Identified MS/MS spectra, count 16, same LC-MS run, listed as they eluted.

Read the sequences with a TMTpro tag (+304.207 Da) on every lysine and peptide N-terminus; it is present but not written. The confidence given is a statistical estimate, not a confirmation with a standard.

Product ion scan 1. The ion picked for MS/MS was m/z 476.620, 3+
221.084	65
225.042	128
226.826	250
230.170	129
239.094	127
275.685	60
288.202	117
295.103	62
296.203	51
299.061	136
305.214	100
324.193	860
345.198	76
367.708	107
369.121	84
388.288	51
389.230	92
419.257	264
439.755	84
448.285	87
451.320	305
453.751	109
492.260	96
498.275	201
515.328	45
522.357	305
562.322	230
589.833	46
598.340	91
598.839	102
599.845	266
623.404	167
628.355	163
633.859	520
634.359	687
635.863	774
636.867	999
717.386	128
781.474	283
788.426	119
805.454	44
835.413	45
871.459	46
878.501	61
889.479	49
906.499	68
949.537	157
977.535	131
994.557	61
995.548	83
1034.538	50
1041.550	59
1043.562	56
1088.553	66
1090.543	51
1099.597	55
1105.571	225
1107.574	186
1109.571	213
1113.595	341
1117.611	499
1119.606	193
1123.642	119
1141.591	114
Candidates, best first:
  RADSATAK, very high, 99%
Molecular formula: C48[13C]14H108N14[15N]4O19 | Monoisotopic mass: 1426.8389 Da | Explained intensity: 26% | Bond coverage: 5 of 7 | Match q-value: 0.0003 | Measured neutral mass: 1426.838 Da
Matched peaks:
cleaved tag 305.214
b3^2+ 324.193
b4^2+ 367.708
y1 451.320
b6^2+ 453.751
b2-17 515.328
y2 522.357
y3 623.404
b4-17 717.386
y5 781.474
b5-17 788.426
b5 805.454
a6 878.501
b6 906.499
a7 949.537
b7 977.535

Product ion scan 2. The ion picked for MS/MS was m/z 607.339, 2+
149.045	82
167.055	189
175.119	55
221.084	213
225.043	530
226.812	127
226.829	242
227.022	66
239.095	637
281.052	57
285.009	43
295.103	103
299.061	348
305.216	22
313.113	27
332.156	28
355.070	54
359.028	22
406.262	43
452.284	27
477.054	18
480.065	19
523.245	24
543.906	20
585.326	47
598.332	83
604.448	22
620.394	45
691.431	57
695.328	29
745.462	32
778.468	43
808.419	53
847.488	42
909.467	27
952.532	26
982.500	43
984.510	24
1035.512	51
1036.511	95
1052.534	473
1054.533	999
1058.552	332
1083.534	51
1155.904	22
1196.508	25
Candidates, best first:
  TLTASSSSR, high, 90%
Molecular formula: C43[13C]7H89N13[15N]2O19 | Monoisotopic mass: 1212.6635 Da | Explained intensity: 10% | Bond coverage: 7 of 8 | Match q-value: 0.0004 | Measured neutral mass: 1212.663 Da
Matched peaks:
y1 175.119
cleaved tag 305.216
y3-17 332.156
b1 406.262
y5 523.245
precursor-18^2+ 598.332
b3 620.394
b4 691.431
y7 695.328
b5 778.468
y8 808.419
b6-18 847.488
b7 952.532

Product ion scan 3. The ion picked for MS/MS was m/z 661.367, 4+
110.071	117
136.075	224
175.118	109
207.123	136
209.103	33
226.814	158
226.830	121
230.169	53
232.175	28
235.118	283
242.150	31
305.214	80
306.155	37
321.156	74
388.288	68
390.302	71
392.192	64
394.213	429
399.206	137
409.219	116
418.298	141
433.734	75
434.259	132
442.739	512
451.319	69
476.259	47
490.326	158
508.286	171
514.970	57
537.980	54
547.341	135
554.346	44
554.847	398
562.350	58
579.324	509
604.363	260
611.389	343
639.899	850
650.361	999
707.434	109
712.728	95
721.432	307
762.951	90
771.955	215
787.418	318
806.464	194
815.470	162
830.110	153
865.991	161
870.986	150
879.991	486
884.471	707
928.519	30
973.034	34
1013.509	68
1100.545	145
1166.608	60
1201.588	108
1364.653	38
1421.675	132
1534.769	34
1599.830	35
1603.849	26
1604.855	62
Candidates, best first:
  ELKELGYTSEPHAAVAYR, very high, 99%
Molecular formula: C107[13C]14H190N26[15N]4O35 | Monoisotopic mass: 2641.4361 Da | Explained intensity: 82% | Bond coverage: 16 of 17 | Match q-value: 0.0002 | Measured neutral mass: 2641.439 Da
Matched peaks:
imm. H 110.071
imm. Y 136.075
y1 175.118
int PH-28 207.123
int HA 209.103
int PH 235.118
int AAV 242.150
cleaved tag 305.214
int PHA 306.155
y2-17 321.156
y3-17 392.192
y7^2+ 394.213
y3 409.219
b1 434.259
y8^2+ 442.739
int PHAAV 476.259
b3^2+ 490.326
y4 508.286
b2 547.341
b4^2+ 554.847
int KE 562.350
y5 579.324
b5^2+ 611.389
b6^2+ 639.899
y6 650.361
b7^2+ 721.432
b8-18^2+ 762.951
b8^2+ 771.955
y7 787.418
b9-18^2+ 806.464
b9^2+ 815.470
b10-18^2+ 870.986
b10^2+ 879.991
y8 884.471
b11^2+ 928.519
y9 1013.509
y10 1100.545
y11 1201.588
y12 1364.653
y13 1421.675
y14 1534.769

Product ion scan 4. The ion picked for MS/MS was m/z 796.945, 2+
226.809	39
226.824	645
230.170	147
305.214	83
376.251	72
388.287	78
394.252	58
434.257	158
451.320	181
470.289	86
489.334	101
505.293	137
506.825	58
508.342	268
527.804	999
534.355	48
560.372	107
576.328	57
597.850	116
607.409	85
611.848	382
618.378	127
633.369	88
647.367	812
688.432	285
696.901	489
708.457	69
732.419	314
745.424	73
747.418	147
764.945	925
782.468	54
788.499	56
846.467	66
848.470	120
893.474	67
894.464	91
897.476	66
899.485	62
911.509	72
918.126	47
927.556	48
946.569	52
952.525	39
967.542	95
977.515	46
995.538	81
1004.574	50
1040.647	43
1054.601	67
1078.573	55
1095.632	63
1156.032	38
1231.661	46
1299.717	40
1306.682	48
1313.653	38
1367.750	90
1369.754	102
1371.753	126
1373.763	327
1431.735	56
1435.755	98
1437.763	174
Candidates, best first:
  EALETFM[Oxidation]K, high, 90%
Molecular formula: C59[13C]14H119N11[15N]4O21S | Monoisotopic mass: 1591.8777 Da | Explained intensity: 25% | Bond coverage: 7 of 7 | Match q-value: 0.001 | Measured neutral mass: 1591.875 Da
Matched peaks:
cleaved tag 305.214
b1 434.257
y1 451.320
b2 505.293
y2-64 534.355
b3 618.378
y3 745.424
b4 747.418
precursor-64^2+ 764.945
y4-64 782.468
y4 846.467
b5 848.470
y5-64 911.509
a6 967.542
b6 995.538
b7-64 1078.573
y7-64 1095.632

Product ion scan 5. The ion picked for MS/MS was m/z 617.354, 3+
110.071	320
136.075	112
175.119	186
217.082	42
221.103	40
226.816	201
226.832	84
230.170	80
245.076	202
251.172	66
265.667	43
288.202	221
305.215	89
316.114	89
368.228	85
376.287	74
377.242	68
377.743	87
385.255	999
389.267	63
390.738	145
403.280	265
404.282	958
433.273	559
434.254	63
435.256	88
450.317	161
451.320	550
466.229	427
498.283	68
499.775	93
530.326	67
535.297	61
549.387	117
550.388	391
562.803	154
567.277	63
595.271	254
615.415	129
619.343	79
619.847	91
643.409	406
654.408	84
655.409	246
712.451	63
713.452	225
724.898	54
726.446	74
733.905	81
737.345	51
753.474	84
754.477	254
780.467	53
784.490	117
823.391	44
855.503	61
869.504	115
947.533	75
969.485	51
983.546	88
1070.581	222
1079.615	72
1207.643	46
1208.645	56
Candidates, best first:
  QPLHSQELLDPLR, very high, 99%
Molecular formula: C76[13C]7H137N21[15N]2O24 | Monoisotopic mass: 1849.0382 Da | Explained intensity: 40% | Bond coverage: 11 of 12 | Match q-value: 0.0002 | Measured neutral mass: 1849.040 Da
Matched peaks:
imm. H 110.071
y1 175.119
y2 288.202
cleaved tag 305.215
y3-17 368.228
y3 385.255
b4^2+ 390.738
b1 433.273
b5^2+ 434.254
b6^2+ 498.283
b2 530.326
b7^2+ 562.803
a3 615.415
b8^2+ 619.343
b8^2+ isotope 619.847
b3 643.409
y6 726.446
b4 780.467
y8 983.546
y9 1070.581
y10 1207.643
y10 isotope 1208.645

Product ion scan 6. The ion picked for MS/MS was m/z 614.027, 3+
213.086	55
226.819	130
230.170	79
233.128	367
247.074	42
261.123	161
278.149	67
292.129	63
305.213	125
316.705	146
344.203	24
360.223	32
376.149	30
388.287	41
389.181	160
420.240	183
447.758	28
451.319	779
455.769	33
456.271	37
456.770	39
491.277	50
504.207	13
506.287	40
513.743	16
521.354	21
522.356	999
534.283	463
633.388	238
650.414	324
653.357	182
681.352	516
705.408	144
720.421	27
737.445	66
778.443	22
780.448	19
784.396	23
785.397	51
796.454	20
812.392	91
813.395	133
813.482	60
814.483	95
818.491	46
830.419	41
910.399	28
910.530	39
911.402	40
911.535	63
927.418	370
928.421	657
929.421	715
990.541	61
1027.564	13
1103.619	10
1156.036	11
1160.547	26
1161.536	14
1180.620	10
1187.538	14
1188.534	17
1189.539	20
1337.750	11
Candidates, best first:
  GELTLDGINTAK, very high, 99%
Molecular formula: C68[13C]14H140N16[15N]4O26 | Monoisotopic mass: 1839.0599 Da | Explained intensity: 28% | Bond coverage: 7 of 11 | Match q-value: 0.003 | Measured neutral mass: 1839.059 Da
Matched peaks:
cleaved tag 305.213
y4-18^2+ 360.223
y1 451.319
b2 491.277
y2 522.356
b4 705.408
y4-17 720.421
y4 737.445
b5 818.491
b7 990.541
b8 1103.619
Further peaks fit a co-eluting peptide: DNFMDPYQAK, charge 3, m/z 612.99; its peaks: b2 534.283, y3 650.414, b3 681.352, b4 812.392, y4 813.482, y5 910.530, b5 927.418, b7 1187.538

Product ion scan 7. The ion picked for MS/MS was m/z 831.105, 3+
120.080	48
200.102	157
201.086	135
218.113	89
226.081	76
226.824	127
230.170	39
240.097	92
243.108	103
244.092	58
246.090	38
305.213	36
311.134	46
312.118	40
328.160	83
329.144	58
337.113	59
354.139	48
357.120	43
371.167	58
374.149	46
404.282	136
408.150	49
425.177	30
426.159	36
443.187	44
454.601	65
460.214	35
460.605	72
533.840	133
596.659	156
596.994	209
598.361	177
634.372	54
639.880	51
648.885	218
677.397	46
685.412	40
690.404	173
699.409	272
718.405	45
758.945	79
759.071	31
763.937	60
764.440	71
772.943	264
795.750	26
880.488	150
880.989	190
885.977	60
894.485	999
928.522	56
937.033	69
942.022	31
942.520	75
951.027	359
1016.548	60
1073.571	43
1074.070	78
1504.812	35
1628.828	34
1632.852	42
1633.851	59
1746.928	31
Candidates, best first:
  VTEKETTFNELMNQQA, very high, 99%
Molecular formula: C95[13C]14H177N23[15N]4O36S | Monoisotopic mass: 2490.2921 Da | Explained intensity: 68% | Bond coverage: 12 of 15 | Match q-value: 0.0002 | Measured neutral mass: 2490.293 Da
Matched peaks:
imm. F 120.080
y2-18 200.102
y2-17 201.086
y2 218.113
int NE-18 226.081
int NQ 243.108
int NE 244.092
int MN 246.090
cleaved tag 305.213
y3-18 328.160
y3-17 329.144
int NQQ 371.167
int MNQ 374.149
b1 404.282
y4-17 443.187
y4 460.214
b4^2+ 533.840
b5^2+ 598.361
b3 634.372
b6-18^2+ 639.880
b6^2+ 648.885
b7-18^2+ 690.404
b7^2+ 699.409
b8-18^2+ 763.937
b8-18^2+ isotope 764.440
b8^2+ 772.943
b10-17^2+ 885.977
b10^2+ 894.485
b11-18^2+ 942.022
b11-17^2+ 942.520
b11^2+ 951.027
b12^2+ 1016.548
b13^2+ 1073.571
b13^2+ isotope 1074.070

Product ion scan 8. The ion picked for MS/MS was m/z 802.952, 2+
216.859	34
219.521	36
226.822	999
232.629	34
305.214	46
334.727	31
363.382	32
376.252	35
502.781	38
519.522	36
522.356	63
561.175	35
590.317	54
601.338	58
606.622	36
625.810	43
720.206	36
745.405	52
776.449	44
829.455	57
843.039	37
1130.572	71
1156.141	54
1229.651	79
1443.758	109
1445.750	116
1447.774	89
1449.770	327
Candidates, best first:
  AVTAEVEAALGNR, high, 90%
Molecular formula: C62[13C]7H118N18[15N]2O23 | Monoisotopic mass: 1603.8854 Da | Explained intensity: 15% | Bond coverage: 4 of 12 | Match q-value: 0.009 | Measured neutral mass: 1603.889 Da
Matched peaks:
cleaved tag 305.214
b1 376.252
y6 601.338
b5 776.449
y8 829.455
y11 1130.572
y12 1229.651

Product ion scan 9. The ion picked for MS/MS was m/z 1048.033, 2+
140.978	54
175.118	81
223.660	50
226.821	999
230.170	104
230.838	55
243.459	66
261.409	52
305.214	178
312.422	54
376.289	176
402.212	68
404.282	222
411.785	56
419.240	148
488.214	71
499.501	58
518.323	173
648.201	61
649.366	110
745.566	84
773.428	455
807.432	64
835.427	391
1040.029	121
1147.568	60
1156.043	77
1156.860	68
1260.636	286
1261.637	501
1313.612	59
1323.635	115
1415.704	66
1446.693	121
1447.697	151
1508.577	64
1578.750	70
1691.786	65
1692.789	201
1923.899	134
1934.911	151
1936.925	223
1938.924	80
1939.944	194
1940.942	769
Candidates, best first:
  VNMGEPNFEPSAVPFR, high, 90%
Molecular formula: C88[13C]7H144N22[15N]2O27S | Monoisotopic mass: 2094.0529 Da | Explained intensity: 37% | Bond coverage: 7 of 15 | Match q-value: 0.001 | Measured neutral mass: 2094.051 Da
Matched peaks:
y1 175.118
cleaved tag 305.214
a1 376.289
y3-17 402.212
b1 404.282
y3 419.240
int EPNF 488.214
b2 518.323
b3 649.366
y7 773.428
a5 807.432
b5 835.427
y11 1260.636
y13 1446.693
y13 isotope 1447.697
y15 1691.786

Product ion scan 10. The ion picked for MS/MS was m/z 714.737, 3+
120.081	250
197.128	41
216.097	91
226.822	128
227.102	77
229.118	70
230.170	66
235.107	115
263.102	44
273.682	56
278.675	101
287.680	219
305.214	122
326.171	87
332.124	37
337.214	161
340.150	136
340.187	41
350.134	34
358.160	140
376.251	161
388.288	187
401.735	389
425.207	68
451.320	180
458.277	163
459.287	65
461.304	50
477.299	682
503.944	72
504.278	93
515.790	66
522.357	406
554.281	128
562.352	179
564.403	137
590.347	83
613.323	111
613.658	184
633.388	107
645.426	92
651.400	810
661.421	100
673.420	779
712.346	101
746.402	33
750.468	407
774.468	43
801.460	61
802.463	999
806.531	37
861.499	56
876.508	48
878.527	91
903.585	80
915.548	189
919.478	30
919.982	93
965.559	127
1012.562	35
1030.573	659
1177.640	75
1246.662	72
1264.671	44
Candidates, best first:
  ATPVELDFSQVEKA, very high, 99%
Molecular formula: C84[13C]14H158N18[15N]4O30 | Monoisotopic mass: 2141.1865 Da | Explained intensity: 71% | Bond coverage: 11 of 13 | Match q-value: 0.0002 | Measured neutral mass: 2141.189 Da
Matched peaks:
imm. F 120.081
int PV 197.128
int SQ 216.097
int VE 229.118
int FS 235.107
int DF 263.102
cleaved tag 305.214
int PVE 326.171
int DFS-18 332.124
int ELD-18 340.150
int DFS 350.134
int ELD 358.160
b1 376.251
b2-18 459.287
b2 477.299
y2 522.357
int PVELD 554.281
int EK 562.352
y3-18 633.388
a4 645.426
y3 651.400
int VEK 661.421
b4 673.420
y4 750.468
a5 774.468
b5 802.463
y5-17 861.499
y5 878.527
b6 915.548
y6 965.559
b7-18 1012.562
b7 1030.573
b8 1177.640
b9-18 1246.662
b9 1264.671

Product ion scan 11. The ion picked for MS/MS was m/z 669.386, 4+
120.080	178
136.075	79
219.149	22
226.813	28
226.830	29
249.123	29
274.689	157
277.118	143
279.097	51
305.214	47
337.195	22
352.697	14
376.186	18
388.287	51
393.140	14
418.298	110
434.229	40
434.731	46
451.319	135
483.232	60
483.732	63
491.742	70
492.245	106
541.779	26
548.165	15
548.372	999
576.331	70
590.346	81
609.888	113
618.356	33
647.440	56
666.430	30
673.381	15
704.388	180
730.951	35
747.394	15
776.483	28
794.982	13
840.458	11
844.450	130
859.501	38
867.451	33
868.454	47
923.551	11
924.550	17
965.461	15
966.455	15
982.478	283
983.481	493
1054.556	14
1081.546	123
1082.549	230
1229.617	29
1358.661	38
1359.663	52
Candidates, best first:
  GVDPLKLEQELPESGVSLR, high, 90%
Molecular formula: C106[13C]14H202N26[15N]4O37 | Monoisotopic mass: 2673.5198 Da | Explained intensity: 11% | Bond coverage: 10 of 18 | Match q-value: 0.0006 | Measured neutral mass: 2673.515 Da
Matched peaks:
cleaved tag 305.214
b3 576.331
b6^2+ 609.888
y6 618.356
b7^2+ 666.430
b4 673.381
b8^2+ 730.951
y7 747.394
b9^2+ 794.982
y8 844.450
b10^2+ 859.501
Further peaks fit a co-eluting peptide: LGDNYDVFEVPK, charge 3, m/z 668.70; its peaks: y1 451.319, y2 548.372, b3 590.346, y3 647.440, b4 704.388, y4 776.483, b5 867.451, y5 923.551, b6 982.478, b7 1081.546

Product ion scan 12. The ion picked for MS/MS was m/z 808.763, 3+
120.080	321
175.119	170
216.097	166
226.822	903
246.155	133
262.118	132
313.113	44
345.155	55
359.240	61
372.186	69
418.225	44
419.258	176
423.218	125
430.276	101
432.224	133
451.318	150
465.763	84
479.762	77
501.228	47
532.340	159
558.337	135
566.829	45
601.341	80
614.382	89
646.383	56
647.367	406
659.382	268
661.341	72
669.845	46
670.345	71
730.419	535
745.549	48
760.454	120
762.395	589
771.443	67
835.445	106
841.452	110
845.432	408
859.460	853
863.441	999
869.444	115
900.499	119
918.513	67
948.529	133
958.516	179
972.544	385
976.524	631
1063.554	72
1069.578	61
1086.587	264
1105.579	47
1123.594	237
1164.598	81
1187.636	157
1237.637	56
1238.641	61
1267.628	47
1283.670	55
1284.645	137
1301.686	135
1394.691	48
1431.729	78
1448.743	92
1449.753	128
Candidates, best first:
  NLDDTIFNTNIEATQAIAR, very high, 99%
Molecular formula: C98[13C]7H171N27[15N]2O36 | Monoisotopic mass: 2423.2617 Da | Explained intensity: 74% | Bond coverage: 18 of 18 | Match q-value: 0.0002 | Measured neutral mass: 2423.267 Da
Matched peaks:
imm. F 120.080
y1 175.119
int NT 216.097
y2 246.155
int FN 262.118
y3 359.240
int ATQA 372.186
b1 419.258
y4 430.276
b2 532.340
y5 558.337
b3 647.367
y6 659.382
y7 730.419
b4 762.395
a5 835.445
y8-18 841.452
b5-18 845.432
y8 859.460
b5 863.441
a6 948.529
b6-18 958.516
y9 972.544
b6 976.524
y10 1086.587
b7-18 1105.579
b7 1123.594
y11 1187.636
b8 1237.637
b8 isotope 1238.641
y12-18 1283.670
y12-17 1284.645
y12 1301.686
y13-17 1431.729
y13 1448.743
y13 isotope 1449.753

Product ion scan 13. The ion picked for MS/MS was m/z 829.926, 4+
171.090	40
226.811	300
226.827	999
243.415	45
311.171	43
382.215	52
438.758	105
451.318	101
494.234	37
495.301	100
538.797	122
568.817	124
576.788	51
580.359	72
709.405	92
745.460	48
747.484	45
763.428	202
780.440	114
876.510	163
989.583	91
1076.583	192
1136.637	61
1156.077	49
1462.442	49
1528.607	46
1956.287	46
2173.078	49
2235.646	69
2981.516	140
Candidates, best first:
  TQTGALIM[Oxidation]IFDSADGAADAAPAQAEEK, high, 90%
Molecular formula: C130[13C]14H232N32[15N]4O50S | Monoisotopic mass: 3315.6790 Da | Explained intensity: 36% | Bond coverage: 9 of 26 | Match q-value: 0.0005 | Measured neutral mass: 3315.675 Da
Matched peaks:
int AAPA 311.171
y4-17^2+ 382.215
y1 451.318
y7^2+ 538.797
y2 580.359
y3 709.405
b5 763.428
y4 780.440
b6 876.510
b7 989.583
y7 1076.583
b8 1136.637

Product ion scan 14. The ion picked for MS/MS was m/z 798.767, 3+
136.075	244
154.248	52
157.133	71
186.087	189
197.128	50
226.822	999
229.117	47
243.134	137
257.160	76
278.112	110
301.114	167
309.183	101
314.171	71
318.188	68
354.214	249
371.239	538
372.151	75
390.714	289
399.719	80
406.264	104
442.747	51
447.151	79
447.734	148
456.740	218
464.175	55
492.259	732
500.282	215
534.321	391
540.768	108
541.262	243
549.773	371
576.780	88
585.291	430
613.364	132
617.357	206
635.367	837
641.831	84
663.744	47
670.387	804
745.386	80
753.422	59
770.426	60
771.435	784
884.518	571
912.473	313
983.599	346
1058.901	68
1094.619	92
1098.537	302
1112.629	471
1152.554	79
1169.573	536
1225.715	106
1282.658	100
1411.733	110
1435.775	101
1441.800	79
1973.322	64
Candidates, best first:
  TQTYNADAIEVLTGLEPVR, very high, 99%
Molecular formula: C99[13C]7H173N25[15N]2O35 | Monoisotopic mass: 2393.2763 Da | Explained intensity: 61% | Bond coverage: 13 of 18 | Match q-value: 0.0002 | Measured neutral mass: 2393.279 Da
Matched peaks:
imm. Y 136.075
int NA 186.087
int PV 197.128
int EV 229.117
int IE 243.134
y2-17 257.160
int YN 278.112
int NAD 301.114
int AIE 314.171
y3-17 354.214
y3 371.239
int NADA 372.151
b1 406.264
int YNAD 464.175
y4 500.282
b2 534.321
y5 613.364
b3-18 617.357
b3 635.367
y6 670.387
y7-18 753.422
y7 771.435
y8 884.518
b5 912.473
y10-18 1094.619
b7 1098.537
y10 1112.629
b8-17 1152.554
b8 1169.573
y11 1225.715
b9 1282.658

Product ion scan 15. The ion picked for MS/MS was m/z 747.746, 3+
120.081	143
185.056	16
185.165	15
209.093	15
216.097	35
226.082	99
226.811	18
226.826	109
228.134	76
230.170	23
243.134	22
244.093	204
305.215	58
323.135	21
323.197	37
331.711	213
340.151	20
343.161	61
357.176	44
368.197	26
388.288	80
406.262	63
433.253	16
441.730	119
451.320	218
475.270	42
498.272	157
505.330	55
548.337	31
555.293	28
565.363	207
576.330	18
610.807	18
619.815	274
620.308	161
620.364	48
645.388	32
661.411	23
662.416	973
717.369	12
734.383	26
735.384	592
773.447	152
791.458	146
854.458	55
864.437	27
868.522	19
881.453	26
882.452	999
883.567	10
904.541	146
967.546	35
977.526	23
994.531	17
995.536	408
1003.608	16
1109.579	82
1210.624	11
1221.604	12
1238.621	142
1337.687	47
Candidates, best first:
  TVDDFINEVIEPNK, very high, 99%
Molecular formula: C88[13C]14H163N19[15N]4O32 | Monoisotopic mass: 2240.2186 Da | Explained intensity: 80% | Bond coverage: 12 of 13 | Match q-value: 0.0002 | Measured neutral mass: 2240.216 Da
Matched peaks:
imm. F 120.081
int NE-28 216.097
int NE-18 226.082
int IN 228.134
int IE 243.134
int NE 244.093
cleaved tag 305.215
y3-17^2+ 323.197
y3^2+ 331.711
int NEV 343.161
int INE 357.176
b1 406.262
y1 451.320
b2 505.330
y2-17 548.337
y2 565.363
y3-17 645.388
y3 662.416
b4-18 717.369
b4 735.384
y4-18 773.447
y4 791.458
a5 854.458
b5-18 864.437
b5 882.452
y5 904.541
a6 967.546
b6-18 977.526
b6 995.536
y6 1003.608
b7 1109.579
a8 1210.624
b8-17 1221.604
b8 1238.621
b9 1337.687

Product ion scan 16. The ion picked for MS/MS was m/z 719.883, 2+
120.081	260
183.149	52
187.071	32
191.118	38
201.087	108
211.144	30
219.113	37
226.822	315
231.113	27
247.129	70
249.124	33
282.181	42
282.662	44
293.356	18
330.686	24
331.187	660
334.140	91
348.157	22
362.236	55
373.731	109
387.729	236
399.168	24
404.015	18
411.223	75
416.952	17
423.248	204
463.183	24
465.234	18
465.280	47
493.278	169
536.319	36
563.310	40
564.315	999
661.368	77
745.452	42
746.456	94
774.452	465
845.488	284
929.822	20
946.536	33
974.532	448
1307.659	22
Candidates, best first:
  GMAPIAEFADL, very high, 99%
Molecular formula: C59[13C]7H104N12[15N]2O19S | Monoisotopic mass: 1437.7498 Da | Explained intensity: 66% | Bond coverage: 9 of 10 | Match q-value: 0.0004 | Measured neutral mass: 1437.751 Da
Matched peaks:
imm. F 120.081
int PI-28 183.149
int AD 187.071
int FA-28 191.118
int AE 201.087
int PI 211.144
int FA 219.113
y2 247.129
int API 282.181
int FAD 334.140
int AEF 348.157
b1 362.236
int PIAE 411.223
int EFAD 463.183
y4 465.234
a2 465.280
b2 493.278
a3 536.319
b3 564.315
b4 661.368
a5 746.456
b5 774.452
b6 845.488
a7 946.536
b7 974.532
b10 1307.659

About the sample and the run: Enzyme used for proteolysis: trypsin. The instrument was Orbitrap Fusion Lumos.